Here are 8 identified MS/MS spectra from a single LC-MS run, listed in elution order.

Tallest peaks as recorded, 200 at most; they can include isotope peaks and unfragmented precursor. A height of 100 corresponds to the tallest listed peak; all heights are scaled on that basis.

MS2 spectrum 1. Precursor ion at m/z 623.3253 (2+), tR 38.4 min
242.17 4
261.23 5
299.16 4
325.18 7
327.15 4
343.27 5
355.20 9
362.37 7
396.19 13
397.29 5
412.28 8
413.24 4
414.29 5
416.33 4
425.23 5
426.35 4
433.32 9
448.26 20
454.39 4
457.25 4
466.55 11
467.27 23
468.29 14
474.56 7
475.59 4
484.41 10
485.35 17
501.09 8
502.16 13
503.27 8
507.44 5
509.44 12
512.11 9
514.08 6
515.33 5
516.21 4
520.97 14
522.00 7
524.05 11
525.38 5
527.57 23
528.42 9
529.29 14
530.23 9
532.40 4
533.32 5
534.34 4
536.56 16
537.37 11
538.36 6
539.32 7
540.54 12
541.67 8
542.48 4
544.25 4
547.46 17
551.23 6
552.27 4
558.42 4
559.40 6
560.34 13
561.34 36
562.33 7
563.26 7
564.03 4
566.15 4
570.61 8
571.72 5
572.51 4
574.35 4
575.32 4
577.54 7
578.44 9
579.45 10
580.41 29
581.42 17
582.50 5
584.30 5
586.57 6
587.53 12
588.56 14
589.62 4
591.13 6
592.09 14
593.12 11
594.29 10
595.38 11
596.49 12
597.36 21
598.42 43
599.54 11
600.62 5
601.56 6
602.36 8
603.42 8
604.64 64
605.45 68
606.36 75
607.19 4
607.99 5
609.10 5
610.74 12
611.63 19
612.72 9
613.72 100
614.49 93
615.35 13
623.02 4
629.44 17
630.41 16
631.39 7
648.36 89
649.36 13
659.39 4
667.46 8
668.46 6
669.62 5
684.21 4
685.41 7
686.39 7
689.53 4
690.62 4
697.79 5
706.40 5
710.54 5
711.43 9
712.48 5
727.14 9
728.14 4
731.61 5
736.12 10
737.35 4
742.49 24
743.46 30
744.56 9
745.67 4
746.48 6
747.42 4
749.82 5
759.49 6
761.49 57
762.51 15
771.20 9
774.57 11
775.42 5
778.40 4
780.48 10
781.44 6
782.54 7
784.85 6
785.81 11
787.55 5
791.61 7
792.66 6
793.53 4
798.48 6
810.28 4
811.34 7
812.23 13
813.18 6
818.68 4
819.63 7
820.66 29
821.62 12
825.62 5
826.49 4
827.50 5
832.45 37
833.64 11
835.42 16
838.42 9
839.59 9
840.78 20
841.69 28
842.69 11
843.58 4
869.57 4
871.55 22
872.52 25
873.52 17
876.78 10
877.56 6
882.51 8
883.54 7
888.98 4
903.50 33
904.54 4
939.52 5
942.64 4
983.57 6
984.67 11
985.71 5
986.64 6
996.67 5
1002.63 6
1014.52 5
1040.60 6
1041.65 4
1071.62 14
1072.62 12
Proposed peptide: ENVAALSIDTGR (almost certain, 99%)
Chemical formula: C51H88N16O20
Intensity explained: 21%
Peak identities: 325.18 is b3-H2O | 343.27 is b3 | 396.19 is b4-H2O | 414.29 is b4 | 448.26 is y4 | 457.25 is a5 | 467.27 is b5-H2O | 485.35 is b5 | 561.34 is y5 | 562.33 is y5 13C | 598.42 is b6 | 599.54 is b6 13C | 648.36 is y6 | 649.36 is y6 13C | 685.41 is b7 | 761.49 is y7 | 762.51 is y7 13C | 780.48 is b8-H2O | 798.48 is b8 | 832.45 is y8 | 833.64 is y8 13C | 903.50 is y9 | 904.54 is y9 13C | 1002.63 is y10 | 1014.52 is b10 | 1071.62 is b11

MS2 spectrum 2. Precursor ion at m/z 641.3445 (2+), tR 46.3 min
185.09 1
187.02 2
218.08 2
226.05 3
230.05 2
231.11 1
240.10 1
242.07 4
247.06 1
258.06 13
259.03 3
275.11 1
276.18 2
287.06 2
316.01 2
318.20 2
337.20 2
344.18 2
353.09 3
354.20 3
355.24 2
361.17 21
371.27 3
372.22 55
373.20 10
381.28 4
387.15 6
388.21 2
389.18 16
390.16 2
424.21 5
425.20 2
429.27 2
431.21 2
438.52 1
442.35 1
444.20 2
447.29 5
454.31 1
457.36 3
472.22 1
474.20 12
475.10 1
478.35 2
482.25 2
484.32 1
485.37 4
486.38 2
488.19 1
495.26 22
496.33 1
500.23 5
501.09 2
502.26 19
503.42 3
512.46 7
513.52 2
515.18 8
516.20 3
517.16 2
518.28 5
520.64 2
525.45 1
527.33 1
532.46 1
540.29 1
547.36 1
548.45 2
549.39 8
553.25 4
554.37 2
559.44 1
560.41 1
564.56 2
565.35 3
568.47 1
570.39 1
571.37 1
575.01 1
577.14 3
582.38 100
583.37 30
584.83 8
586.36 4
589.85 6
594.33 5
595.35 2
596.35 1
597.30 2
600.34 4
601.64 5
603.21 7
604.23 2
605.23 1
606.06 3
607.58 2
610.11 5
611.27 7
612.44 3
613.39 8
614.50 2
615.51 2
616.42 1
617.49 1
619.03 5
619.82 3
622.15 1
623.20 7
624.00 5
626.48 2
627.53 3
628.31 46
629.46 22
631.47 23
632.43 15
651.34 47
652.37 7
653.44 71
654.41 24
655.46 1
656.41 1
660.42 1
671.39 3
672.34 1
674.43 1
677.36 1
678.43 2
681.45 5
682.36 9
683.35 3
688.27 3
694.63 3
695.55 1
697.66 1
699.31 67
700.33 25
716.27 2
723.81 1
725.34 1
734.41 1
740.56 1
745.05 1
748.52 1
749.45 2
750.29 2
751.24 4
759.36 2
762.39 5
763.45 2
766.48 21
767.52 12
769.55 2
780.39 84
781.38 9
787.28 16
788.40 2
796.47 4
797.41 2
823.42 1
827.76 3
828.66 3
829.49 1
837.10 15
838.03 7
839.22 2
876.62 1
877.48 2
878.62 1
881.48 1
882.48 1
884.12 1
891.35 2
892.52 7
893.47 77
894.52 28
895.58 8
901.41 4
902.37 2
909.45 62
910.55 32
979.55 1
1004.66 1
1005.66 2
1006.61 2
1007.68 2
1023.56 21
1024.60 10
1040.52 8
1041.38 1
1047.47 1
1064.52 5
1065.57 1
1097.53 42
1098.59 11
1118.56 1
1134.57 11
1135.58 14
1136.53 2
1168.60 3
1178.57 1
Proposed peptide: LAGFIEGVNYAK (almost certain, 99%)
Chemical formula: C60H92N14O17
Intensity explained: 34%
Peak identities: 242.07 is b3 | 361.17 is a4 | 371.27 is b4-H2O | 381.28 is y3 | 389.18 is b4 | 390.16 is b4 13C | 495.26 is y4 | 496.33 is y4 13C | 502.26 is b5 | 503.42 is b5 13C | 594.33 is y5 | 595.35 is y5 13C | 613.39 is b6-H2O | 614.50 is b6-H2O 13C | 631.47 is b6 | 651.34 is y6 | 652.37 is y6 13C | 688.27 is b7 | 762.39 is y7-H2O | 763.45 is y7-H2O 13C | 780.39 is y7 | 781.38 is y7 13C | 893.47 is y8 | 894.52 is y8 13C | 901.41 is b9 | 902.37 is b9 13C | 1023.56 is y9-NH3 | 1024.60 is y9-NH3 13C | 1040.52 is y9 | 1041.38 is y9 13C | 1064.52 is b10 | 1065.57 is b10 13C | 1097.53 is y10 | 1098.59 is y10 13C | 1135.58 is b11 | 1136.53 is b11 13C | 1168.60 is y11

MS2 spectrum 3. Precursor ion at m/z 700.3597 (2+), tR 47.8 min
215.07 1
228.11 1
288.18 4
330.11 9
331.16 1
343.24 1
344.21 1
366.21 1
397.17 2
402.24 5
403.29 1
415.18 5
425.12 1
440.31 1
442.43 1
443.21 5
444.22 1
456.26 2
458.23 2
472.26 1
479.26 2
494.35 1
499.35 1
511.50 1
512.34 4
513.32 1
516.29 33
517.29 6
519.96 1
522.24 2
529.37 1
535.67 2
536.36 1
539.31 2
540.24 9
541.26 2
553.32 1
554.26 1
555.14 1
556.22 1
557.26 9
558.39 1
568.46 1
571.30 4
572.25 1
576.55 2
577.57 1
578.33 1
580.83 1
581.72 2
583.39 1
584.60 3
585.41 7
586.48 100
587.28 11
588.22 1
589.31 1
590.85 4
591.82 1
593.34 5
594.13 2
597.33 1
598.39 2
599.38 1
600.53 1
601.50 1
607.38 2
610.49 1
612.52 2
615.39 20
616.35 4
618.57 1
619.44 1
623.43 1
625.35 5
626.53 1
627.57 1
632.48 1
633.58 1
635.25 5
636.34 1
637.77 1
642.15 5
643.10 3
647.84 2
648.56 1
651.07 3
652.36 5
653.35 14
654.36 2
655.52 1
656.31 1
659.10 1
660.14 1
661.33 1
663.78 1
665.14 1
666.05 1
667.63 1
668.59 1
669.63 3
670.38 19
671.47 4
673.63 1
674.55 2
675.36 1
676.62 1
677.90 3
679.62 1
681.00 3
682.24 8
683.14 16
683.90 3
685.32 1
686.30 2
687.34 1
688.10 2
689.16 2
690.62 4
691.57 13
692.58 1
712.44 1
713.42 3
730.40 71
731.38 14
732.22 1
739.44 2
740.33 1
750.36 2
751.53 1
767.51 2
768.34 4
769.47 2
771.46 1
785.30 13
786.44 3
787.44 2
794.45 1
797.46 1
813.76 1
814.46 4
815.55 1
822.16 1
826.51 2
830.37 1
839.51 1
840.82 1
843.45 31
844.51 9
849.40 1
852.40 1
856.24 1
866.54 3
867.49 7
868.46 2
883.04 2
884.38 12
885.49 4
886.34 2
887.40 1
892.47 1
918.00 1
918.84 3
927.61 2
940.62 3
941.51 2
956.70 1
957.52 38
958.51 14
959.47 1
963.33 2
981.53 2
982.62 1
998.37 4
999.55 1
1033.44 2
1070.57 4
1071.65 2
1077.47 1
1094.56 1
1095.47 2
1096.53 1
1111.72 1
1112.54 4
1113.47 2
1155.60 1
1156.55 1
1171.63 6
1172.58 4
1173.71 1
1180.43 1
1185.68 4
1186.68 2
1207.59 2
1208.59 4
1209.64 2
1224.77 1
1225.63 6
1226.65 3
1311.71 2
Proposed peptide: VDDLNLDVNNIR (almost certain, 99%)
Chemical formula: C58H98N18O22
Intensity explained: 55%
Peak identities: 288.18 is y2 | 330.11 is b3 | 402.24 is y3 | 403.29 is y3 13C | 415.18 is a4 | 443.21 is b4 | 444.22 is b4 13C | 516.29 is y4 | 517.29 is y4 13C | 539.31 is b5-H2O | 540.24 is b5-NH3 | 541.26 is b5-NH3 13C | 557.26 is b5 | 558.39 is b5 13C | 593.34 is y10 2+ | 615.39 is y5 | 616.35 is y5 13C | 652.36 is b6-H2O | 653.35 is b6-NH3 | 654.36 is b6-NH3 13C | 670.38 is b6 | 671.47 is b6 13C | 691.57 is parent-H2O 2+ | 713.42 is y6-NH3 | 730.40 is y6 | 731.38 is y6 13C | 768.34 is b7-NH3 | 769.47 is b7-NH3 13C | 785.30 is b7 | 786.44 is b7 13C | 843.45 is y7 | 844.51 is y7 13C | 867.49 is b8-NH3 | 868.46 is b8-NH3 13C | 884.38 is b8 | 885.49 is b8 13C | 957.52 is y8 | 958.51 is y8 13C | 998.37 is b9 | 999.55 is b9 13C | 1070.57 is y9 | 1071.65 is y9 13C | 1095.47 is b10-NH3 | 1096.53 is b10-NH3 13C | 1112.54 is b10 | 1113.47 is b10 13C | 1185.68 is y10 | 1186.68 is y10 13C | 1208.59 is b11-NH3 | 1209.64 is b11-NH3 13C | 1225.63 is b11 | 1226.65 is b11 13C

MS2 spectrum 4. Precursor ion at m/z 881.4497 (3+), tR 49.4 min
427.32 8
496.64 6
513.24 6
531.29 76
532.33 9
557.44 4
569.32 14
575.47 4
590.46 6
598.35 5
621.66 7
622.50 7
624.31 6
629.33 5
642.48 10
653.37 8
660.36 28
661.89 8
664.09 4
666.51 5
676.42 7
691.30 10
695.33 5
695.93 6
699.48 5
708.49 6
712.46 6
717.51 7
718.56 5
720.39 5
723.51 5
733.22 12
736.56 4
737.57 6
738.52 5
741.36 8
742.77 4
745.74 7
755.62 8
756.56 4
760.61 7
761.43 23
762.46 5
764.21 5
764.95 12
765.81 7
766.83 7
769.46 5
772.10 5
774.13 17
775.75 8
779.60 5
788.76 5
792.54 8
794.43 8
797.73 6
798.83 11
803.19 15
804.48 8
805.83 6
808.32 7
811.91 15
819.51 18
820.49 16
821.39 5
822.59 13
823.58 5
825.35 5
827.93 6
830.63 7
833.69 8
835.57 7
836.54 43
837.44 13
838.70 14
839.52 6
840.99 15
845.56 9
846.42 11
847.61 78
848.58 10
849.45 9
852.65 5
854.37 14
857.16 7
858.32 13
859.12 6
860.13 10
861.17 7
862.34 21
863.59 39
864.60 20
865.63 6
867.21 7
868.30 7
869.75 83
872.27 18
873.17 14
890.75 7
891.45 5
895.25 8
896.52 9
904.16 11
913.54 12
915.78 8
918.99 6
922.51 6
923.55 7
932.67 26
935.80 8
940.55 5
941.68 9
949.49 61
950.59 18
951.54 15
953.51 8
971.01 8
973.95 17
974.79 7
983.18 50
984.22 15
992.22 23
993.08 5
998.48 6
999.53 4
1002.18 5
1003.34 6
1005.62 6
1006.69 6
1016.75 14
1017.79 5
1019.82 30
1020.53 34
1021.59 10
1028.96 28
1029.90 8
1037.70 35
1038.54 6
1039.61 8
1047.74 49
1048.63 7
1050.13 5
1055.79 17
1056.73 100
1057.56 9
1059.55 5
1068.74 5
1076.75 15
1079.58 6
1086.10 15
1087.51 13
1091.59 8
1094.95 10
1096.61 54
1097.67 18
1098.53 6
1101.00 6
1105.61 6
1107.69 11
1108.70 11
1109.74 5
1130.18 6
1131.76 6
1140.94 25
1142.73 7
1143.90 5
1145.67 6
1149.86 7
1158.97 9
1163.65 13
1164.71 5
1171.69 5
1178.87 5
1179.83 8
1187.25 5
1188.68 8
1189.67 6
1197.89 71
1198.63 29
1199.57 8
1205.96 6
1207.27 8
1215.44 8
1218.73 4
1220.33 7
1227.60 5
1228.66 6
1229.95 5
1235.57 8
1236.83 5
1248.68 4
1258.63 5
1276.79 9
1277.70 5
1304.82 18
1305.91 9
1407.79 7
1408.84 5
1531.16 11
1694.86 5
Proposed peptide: NVIQNPAVLM[Oxidation]PTLGSAASTTEPGETK (almost certain, 99%)
Chemical formula: C112H188N30O41S
Intensity explained: 40%
Peak identities: 531.29 is y5 | 532.33 is y5 13C | 569.32 is b5 | 660.36 is y6 | 720.39 is b7-NH3 | 733.22 is b14 2+ | 761.43 is y7 | 762.46 is y7 13C | 774.13 is y16 2+ | 811.91 is b16 2+ | 819.51 is b8-NH3 | 836.54 is b8 | 837.44 is b8 13C | 847.61 is y17 2+ or b17 2+ | 862.34 is y8 | 904.16 is y18 2+ | 941.68 is b19 2+ | 949.49 is y9 | 950.59 is y9 13C | 953.51 is y19 2+ | 983.18 is b20-H2O 2+ | 992.22 is b20 2+ | 1020.53 is y10 | 1021.59 is y10 13C | 1037.70 is y21 2+ | 1047.74 is b21-H2O 2+ | 1056.73 is b21 2+ | 1079.58 is b10-NH3 | 1091.59 is y11 | 1096.61 is b10 | 1097.67 is b10 13C | 1197.89 is b24 2+ | 1215.44 is y24 2+ | 1235.57 is y13 | 1407.79 is b13 | 1408.84 is b13 13C

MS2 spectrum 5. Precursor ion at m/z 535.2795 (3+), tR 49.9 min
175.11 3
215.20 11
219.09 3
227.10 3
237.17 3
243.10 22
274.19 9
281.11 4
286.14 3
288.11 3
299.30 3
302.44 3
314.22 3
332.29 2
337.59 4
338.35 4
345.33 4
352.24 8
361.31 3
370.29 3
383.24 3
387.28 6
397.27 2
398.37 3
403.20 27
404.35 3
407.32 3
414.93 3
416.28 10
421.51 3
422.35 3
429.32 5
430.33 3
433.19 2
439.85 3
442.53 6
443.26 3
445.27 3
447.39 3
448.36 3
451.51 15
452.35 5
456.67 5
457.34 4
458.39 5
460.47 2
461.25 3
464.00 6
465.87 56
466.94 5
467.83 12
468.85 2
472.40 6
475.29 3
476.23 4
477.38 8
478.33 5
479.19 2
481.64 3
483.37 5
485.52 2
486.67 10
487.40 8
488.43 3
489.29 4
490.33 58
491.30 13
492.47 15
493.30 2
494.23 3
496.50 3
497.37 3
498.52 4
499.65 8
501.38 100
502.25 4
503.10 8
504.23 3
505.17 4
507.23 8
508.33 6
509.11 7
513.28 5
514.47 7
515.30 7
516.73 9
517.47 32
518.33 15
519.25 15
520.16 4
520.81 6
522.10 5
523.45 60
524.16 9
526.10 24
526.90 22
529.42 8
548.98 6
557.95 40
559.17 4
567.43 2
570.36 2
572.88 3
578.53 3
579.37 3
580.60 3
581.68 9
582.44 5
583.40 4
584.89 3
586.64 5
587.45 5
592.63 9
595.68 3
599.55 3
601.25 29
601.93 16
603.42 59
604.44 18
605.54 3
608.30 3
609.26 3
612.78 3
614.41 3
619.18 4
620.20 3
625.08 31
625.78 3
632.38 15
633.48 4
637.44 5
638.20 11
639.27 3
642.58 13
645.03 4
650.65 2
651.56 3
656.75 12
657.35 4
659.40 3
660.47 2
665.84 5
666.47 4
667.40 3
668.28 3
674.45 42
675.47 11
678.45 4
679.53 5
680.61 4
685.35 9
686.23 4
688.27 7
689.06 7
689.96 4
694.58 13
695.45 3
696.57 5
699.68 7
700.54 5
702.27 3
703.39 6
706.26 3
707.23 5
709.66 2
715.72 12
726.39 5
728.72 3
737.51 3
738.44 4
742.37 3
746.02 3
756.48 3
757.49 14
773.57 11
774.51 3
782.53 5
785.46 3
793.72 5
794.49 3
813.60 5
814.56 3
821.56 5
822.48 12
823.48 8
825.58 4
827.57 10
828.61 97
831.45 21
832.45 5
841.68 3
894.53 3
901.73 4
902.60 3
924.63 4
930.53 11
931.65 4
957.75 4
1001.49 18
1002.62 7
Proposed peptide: TDSTQVAQVALSEVR (almost certain, 99%)
Chemical formula: C66H114N20O26
Intensity explained: 37%
Peak identities: 274.19 is y2 | 352.24 is b7 2+ | 403.20 is y3 | 404.35 is y3 13C | 416.28 is b8 2+ | 451.51 is y8 2+ | 465.87 is b9 2+ | 490.33 is y4 | 491.30 is y4 13C | 492.47 is b10-H2O 2+ | 501.38 is b10 2+ | 557.95 is b11 2+ | 603.42 is y5 | 604.44 is y5 13C | 632.38 is b6 | 633.48 is b6 13C | 674.45 is y6 | 675.47 is y6 13C | 685.35 is b7-H2O or y13-H2O 2+ | 694.58 is y13 2+ | 703.39 is b7 | 715.72 is b14 2+ | 773.57 is y7 | 774.51 is y7 13C | 831.45 is b8 | 832.45 is b8 13C | 930.53 is b9 | 931.65 is b9 13C | 1001.49 is b10 | 1002.62 is b10 13C

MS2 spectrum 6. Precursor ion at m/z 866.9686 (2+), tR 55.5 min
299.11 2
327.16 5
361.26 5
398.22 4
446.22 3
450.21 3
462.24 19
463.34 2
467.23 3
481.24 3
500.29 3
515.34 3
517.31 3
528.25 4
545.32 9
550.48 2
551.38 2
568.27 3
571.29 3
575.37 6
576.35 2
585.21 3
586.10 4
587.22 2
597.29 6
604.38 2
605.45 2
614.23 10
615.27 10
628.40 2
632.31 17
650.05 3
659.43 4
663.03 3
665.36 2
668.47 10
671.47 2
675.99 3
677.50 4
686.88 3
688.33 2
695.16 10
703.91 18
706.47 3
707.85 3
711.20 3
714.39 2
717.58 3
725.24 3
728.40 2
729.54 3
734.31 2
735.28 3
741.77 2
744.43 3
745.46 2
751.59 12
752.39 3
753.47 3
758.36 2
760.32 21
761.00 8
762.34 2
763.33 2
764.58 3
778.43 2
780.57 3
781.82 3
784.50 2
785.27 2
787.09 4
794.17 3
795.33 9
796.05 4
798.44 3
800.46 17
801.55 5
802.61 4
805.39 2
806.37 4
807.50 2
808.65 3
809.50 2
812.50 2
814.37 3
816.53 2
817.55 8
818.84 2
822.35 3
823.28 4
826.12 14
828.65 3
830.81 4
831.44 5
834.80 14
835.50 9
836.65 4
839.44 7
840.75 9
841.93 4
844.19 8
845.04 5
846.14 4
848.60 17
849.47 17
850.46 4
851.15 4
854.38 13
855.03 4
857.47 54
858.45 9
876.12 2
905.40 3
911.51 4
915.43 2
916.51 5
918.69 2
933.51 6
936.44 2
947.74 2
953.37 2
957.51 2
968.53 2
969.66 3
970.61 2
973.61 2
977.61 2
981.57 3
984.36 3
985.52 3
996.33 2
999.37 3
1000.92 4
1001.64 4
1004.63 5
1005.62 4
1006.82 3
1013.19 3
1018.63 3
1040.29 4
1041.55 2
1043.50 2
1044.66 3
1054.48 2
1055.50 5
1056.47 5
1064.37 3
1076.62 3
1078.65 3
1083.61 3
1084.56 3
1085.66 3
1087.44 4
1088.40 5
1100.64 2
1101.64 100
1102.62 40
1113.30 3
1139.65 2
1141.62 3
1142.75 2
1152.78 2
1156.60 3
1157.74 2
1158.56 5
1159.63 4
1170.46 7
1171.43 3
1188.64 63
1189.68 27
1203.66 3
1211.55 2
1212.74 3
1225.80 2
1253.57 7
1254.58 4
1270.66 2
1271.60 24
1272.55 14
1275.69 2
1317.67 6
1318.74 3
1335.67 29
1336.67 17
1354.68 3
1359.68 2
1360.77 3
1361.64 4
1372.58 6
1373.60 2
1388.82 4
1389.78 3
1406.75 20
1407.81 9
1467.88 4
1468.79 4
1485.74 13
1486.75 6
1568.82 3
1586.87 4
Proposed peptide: VNIAM[Oxidation]SPFGPQITITK (almost certain, 99%)
Chemical formula: C78H129N19O23S
Intensity explained: 55%
Peak identities: 327.16 is b3 | 361.26 is y3 | 398.22 is b4 | 462.24 is y4 | 463.34 is y4 13C | 517.31 is a5 | 528.25 is b5-NH3 | 545.32 is b5 | 575.37 is y5 | 576.35 is y5 13C | 614.23 is b6-H2O | 615.27 is b6-NH3 | 632.31 is b6 | 668.47 is y12 2+ | 703.91 is y13 2+ | 751.59 is y14-H2O 2+ | 760.32 is y14 2+ | 800.46 is y7 | 801.55 is y7 13C | 839.44 is y8-H2O | 857.47 is y8 | 858.45 is y8 13C | 915.43 is b9-H2O | 933.51 is b9 | 1004.63 is y9 | 1005.62 is y9 13C | 1083.61 is y10-H2O | 1101.64 is y10 | 1102.62 is y10 13C | 1158.56 is b11 | 1159.63 is b11 13C | 1188.64 is y11 | 1189.68 is y11 13C | 1253.57 is b12-H2O | 1271.60 is b12 | 1272.55 is b12 13C | 1317.67 is y12-H2O | 1335.67 is y12 | 1336.67 is y12 13C | 1354.68 is b13-H2O | 1372.58 is b13 | 1373.60 is b13 13C | 1406.75 is y13 | 1407.81 is y13 13C | 1485.74 is b14 | 1486.75 is b14 13C | 1568.82 is b15-H2O | 1586.87 is b15

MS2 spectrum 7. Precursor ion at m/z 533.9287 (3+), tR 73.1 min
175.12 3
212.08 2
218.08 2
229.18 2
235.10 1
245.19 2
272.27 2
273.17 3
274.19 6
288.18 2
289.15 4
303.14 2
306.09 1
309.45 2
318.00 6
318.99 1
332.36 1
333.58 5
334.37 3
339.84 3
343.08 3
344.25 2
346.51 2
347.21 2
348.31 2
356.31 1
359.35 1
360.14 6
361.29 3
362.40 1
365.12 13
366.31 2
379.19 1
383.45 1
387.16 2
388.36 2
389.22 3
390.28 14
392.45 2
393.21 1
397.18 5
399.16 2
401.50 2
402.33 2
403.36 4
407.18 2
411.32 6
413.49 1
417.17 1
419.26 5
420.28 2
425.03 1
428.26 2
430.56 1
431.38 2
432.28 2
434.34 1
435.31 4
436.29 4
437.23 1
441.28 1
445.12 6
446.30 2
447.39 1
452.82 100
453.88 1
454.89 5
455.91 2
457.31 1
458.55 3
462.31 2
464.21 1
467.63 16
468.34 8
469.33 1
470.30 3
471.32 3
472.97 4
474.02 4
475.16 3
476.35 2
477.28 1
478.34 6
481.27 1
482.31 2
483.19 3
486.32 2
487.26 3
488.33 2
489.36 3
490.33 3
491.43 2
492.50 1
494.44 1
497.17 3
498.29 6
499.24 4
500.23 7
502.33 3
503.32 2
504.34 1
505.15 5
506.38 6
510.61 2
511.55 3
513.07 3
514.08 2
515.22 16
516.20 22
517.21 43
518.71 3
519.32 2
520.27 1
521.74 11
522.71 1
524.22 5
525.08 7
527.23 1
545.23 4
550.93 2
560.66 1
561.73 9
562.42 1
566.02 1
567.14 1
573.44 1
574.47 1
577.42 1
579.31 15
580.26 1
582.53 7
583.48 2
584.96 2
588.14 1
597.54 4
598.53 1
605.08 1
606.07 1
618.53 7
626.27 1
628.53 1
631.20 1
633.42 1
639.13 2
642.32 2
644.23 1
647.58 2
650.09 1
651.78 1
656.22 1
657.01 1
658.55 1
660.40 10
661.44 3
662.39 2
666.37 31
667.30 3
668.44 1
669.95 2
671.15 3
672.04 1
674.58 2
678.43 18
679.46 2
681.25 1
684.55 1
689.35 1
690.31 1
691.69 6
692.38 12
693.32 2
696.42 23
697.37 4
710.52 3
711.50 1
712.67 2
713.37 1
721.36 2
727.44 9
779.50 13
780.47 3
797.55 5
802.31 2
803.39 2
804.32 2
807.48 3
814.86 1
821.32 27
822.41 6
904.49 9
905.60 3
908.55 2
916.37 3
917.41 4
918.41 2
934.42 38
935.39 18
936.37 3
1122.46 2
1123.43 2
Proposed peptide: FSNDDIELMGIFAK (highly likely, 90%)
Chemical formula: C72H110N16O23S
Intensity explained: 31%
Peak identities: 365.12 is y3 | 366.31 is y3 13C | 390.28 is y7 2+ | 467.63 is b8 2+ | 478.34 is y4 | 517.21 is y5-H2O | 561.73 is b10 2+ | 579.31 is b5 | 580.26 is b5 13C | 666.37 is y6 | 667.30 is y6 13C | 692.38 is b6 | 693.32 is b6 13C | 779.50 is y7 | 780.47 is y7 13C | 821.32 is b7 | 822.41 is b7 13C | 908.55 is y8 | 934.42 is b8 | 935.39 is b8 13C | 1122.46 is b10 | 1123.43 is b10 13C

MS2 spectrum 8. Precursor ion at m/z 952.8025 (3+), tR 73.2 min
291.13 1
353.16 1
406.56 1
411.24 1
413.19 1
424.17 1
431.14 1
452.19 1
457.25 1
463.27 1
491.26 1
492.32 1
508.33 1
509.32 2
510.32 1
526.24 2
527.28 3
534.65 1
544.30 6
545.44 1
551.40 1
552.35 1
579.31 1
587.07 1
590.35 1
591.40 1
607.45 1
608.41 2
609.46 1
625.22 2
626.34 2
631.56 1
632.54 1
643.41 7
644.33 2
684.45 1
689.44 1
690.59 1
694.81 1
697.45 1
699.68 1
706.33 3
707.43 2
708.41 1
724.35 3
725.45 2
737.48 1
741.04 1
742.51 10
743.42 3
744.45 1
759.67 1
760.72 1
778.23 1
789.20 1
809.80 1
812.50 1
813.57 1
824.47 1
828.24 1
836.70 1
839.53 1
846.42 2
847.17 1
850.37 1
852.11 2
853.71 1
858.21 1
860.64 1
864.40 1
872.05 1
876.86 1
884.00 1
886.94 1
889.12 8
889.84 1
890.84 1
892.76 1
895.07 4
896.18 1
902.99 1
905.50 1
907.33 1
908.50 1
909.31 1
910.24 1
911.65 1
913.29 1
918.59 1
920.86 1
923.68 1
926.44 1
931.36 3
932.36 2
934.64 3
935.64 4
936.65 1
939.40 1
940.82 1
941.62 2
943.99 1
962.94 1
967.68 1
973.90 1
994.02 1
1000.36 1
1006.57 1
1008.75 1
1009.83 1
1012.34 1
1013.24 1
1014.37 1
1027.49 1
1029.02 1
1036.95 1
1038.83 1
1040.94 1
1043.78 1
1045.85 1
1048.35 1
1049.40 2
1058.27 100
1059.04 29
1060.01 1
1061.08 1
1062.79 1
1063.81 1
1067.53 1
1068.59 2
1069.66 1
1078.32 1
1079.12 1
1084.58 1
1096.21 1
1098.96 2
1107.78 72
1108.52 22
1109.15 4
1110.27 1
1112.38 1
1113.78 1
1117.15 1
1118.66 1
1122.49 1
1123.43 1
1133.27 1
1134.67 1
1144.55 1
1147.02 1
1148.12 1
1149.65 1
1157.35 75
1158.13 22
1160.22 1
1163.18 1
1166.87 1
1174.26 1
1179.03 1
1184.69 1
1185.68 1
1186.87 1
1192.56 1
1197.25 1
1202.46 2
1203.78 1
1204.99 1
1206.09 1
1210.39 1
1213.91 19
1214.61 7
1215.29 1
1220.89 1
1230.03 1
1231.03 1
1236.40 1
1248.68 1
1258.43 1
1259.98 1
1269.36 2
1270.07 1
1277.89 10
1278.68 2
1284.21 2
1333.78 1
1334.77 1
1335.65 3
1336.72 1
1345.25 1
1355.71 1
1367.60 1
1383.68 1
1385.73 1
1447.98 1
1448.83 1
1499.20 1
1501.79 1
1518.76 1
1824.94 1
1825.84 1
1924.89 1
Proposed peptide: SSQQLVVPFSETWWIHPSNVAGDGSK (almost certain, 99%)
Chemical formula: C129H190N34O40
Intensity explained: 56%
Peak identities: 526.24 is b5-H2O | 527.28 is b5-NH3 | 544.30 is b5 | 545.44 is b5 13C | 625.22 is b6-H2O | 643.41 is b6 | 644.33 is b6 13C | 724.35 is b7-H2O | 742.51 is b7 | 743.42 is b7 13C | 889.12 is y24-H2O 3+ | 931.36 is y10 | 1058.27 is y19 2+ | 1068.59 is y11 | 1069.66 is y11 13C | 1107.78 is y20 2+ | 1157.35 is y21 2+ | 1213.91 is y22 2+ | 1277.89 is y23 2+

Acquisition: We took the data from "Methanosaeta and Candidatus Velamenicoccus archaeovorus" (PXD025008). Sample details: run type: fraction series; organism: Methanosaeta and Candidatus Velamenicoccus archaeovorus (enrichment culture); material: cells; medium: methanogenic medium with limonene as carbon source; extract: 10 000 S pellet (10kS cells); fraction: gel slice 02. Cleavage enzyme: trypsin. Spectra from LTQ Orbitrap Velos, fragmentation method CID. MS2 resolution: low (0.5 m/z tolerance).